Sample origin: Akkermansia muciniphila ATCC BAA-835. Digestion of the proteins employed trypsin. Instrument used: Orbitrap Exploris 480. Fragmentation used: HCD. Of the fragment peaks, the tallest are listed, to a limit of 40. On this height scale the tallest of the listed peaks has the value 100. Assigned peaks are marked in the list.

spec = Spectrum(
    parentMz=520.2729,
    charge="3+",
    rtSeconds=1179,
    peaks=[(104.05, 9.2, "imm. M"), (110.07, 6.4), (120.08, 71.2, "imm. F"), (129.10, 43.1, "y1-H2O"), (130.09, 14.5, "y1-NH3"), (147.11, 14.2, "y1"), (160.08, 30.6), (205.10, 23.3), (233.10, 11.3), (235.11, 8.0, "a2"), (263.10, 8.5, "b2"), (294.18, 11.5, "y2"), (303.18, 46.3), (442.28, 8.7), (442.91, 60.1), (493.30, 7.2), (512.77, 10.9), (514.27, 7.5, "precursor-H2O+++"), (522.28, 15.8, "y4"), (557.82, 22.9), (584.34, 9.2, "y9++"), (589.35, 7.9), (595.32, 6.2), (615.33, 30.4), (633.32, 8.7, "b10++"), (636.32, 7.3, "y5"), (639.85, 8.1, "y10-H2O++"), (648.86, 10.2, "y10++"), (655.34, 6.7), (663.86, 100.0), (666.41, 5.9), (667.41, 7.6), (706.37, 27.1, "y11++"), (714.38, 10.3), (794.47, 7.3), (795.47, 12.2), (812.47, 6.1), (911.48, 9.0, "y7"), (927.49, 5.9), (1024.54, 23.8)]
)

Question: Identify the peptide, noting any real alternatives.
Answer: FDEKKFKNPMFK
Estimated probability: 0.99
Other contenders: none

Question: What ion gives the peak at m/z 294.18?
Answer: The signal at m/z 294.18 corresponds to y2, namely the last 2 residues (FK), charge 1+.

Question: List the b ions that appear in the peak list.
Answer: b2 and b10.

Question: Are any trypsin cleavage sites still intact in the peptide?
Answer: 3, located after K4, K5 and K7.

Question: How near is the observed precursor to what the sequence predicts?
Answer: m/z (calc) = 520.2744; error = -2.9 ppm.